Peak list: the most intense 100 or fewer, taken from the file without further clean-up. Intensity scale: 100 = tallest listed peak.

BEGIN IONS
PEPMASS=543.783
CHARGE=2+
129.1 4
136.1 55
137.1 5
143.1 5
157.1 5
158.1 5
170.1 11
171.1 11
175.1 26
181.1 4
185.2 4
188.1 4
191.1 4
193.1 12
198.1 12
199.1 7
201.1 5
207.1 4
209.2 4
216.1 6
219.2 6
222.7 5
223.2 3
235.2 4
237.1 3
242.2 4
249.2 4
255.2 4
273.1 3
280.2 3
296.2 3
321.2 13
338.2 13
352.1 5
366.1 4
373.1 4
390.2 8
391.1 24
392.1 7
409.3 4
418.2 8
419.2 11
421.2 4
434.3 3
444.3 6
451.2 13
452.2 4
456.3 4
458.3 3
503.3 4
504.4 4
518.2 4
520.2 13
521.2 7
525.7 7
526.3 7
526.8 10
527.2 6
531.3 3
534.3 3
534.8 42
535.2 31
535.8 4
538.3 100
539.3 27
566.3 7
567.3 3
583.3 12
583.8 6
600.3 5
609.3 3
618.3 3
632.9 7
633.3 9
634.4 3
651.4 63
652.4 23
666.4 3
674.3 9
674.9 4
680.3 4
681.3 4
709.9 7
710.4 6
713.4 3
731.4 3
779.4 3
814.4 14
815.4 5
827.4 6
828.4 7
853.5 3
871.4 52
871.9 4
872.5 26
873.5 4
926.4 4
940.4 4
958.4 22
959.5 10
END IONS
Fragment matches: y(1) +R = 175.1, y(2) +Y = 338.2, y(3) +L = 451.2, y(4) +S = 538.3, y(5) +I = 651.4, y(6) +Y = 814.4, y(7) +G = 871.4, y(8) +S = 958.4, b(2) +QS = 216.1, b(3) +G = 273.1, y(1)-18 = 157.1, y(1)-17 = 158.1, y(2)-17 = 321.2, y(3)-17 = 434.3, y(4)-18 = 520.2, y(5)-18 = 633.3, y(7)-18 = 853.5, y(8)-18 = 940.4, b(2)-18 = 198.1, b(3)-18 = 255.2, b(4)-18 = 418.2, b(4)-17 = 419.2, b(5)-18 = 531.3, b(6)-18 = 618.3, b(7)-18 = 731.4, a(2) = 188.1, precursor-18^2 = 534.8, Imm-Y = 136.1, y(3)+i = 452.2, y(4)+i = 539.3, y(5)+i = 652.4, y(6)+i = 815.4, y(8)+i = 959.5
Best match: QSGYISLYR (99%)
Mods: none; Intensity explained: 59%; Bonds covered: 8 of 8; From protein: 4-hydroxy-3-methylbut-2-en-1-yl diphosphate synthase (ferredoxin) (ispG, Q10W70); Position in protein: 368-376

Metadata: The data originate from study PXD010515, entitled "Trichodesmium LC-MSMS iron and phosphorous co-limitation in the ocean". Derived from Trichodesmium erythraeum IMS101. Sample details: strain: IMS101. The proteins had been digested by trypsin. MS/MS acquired on Orbitrap Fusion. The fragment scans are low resolution (about ±0.5 m/z).